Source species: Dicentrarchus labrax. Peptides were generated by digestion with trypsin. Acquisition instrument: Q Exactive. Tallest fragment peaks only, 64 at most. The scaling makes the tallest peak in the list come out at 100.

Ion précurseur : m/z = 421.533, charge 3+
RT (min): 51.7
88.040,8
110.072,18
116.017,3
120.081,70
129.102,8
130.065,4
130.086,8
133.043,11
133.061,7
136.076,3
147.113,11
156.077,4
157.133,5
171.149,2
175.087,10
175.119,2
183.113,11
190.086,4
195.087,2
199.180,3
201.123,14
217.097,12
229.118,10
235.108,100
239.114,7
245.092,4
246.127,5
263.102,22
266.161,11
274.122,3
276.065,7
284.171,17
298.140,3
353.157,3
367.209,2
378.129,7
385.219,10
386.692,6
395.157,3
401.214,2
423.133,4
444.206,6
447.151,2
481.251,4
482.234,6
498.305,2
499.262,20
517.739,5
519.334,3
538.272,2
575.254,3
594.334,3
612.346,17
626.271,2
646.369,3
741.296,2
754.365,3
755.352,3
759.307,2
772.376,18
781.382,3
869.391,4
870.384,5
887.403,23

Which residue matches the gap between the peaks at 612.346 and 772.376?
The difference is 160.030, which corresponds to cysteine (C) with carbamidomethylation, residue mass 160.031.

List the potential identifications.
IDFDC(cam)LNTHK
Conf.: 99%
Other possibilities: none found

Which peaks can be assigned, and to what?
147.113 = y1, 284.171 = y2, 385.219 = y3, 499.262 = y4, 612.346 = y5, 772.376 = y6, 386.692 = y6(2+), 887.403 = y7, 444.206 = y7(2+), 517.739 = y8(2+), 575.254 = y9(2+), 229.118 = b2, 129.102 = y1-H2O, 130.086 = y1-NH3, 266.161 = y2-H2O, 367.209 = y3-H2O, 481.251 = y4-H2O, 482.234 = y4-NH3, 594.334 = y5-H2O, 754.365 = y6-H2O, 755.352 = y6-NH3, 869.391 = y7-H2O, 870.384 = y7-NH3, 201.123 = a2, 235.108 = DF-CO internal, 239.114 = TH internal, 246.127 = C(cam)L-CO internal, 263.102 = DF internal, 274.122 = C(cam)L internal, 276.065 = DC(cam) internal, 353.157 = NTH internal, 378.129 = DFD internal, 423.133 = FDC(cam) internal, 88.040 = imm D, 110.072 = imm H, 120.081 = imm F, 133.043 = imm C(cam)

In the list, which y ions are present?
y1, y2, y3, y4, y5, y6, y7, y8 and y9.

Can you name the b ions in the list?
b2.

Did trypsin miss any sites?
Missed cleavages: none.